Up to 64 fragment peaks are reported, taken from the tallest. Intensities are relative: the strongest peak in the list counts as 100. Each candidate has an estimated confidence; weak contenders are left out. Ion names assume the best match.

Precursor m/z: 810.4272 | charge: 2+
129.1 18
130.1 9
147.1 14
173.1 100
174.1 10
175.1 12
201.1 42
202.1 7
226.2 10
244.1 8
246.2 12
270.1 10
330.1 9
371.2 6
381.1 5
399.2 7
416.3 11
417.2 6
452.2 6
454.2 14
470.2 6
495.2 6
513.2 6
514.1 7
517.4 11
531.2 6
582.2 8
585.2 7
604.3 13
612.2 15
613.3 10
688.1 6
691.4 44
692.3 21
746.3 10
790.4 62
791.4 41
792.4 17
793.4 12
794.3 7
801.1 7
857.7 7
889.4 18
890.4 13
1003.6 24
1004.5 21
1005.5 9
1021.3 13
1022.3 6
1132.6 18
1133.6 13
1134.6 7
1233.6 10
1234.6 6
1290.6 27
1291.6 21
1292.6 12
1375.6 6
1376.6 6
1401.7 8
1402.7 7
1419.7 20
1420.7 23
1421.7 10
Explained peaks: 173.1 = a2+ | 790.4 = y8+ | 691.4 = y7+ | 201.1 = b2+ | 791.4 = y8+ iso1 | 1290.6 = y13+ | 1003.6 = y10+ | 692.3 = y7+ iso1 | 1291.6 = y13+ iso1 | 1419.7 = y14+ | 129.1 = y1-H2O+ | 1132.6 = y11+ | 889.4 = y9+ | 147.1 = y1+ | 1133.6 = y11+ iso1 | 890.4 = y9+ iso1 | 604.3 = y6+ | 246.2 = y2+ | 517.4 = y5+ | 416.3 = y4+ | 1233.6 = y12+ | 330.1 = b3+ | 1401.7 = y14-H2O+ | 399.2 = y4-NH3+ | 1234.6 = y12+ iso1 | 470.2 = b5-H2O+
What it could be:
- TVEGTENVVSSTGIVK (about even)
- TVEGTENVVSSTGLVK (about even)
The I/L forms fit the peaks equally well.
Neutral mass: 1618.840 Da

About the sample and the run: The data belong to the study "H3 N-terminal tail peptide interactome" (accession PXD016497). The sample material stems from Xenopus laevis. Experimental condition: material: egg extract; extract: biotinylated H3.3 N-terminal tail peptide pull-down, streptavidin beads. The protease used was trypsin. Instrument used: Orbitrap Fusion. Fragmentation used: HCD. Fragment tolerance: 0.5 m/z.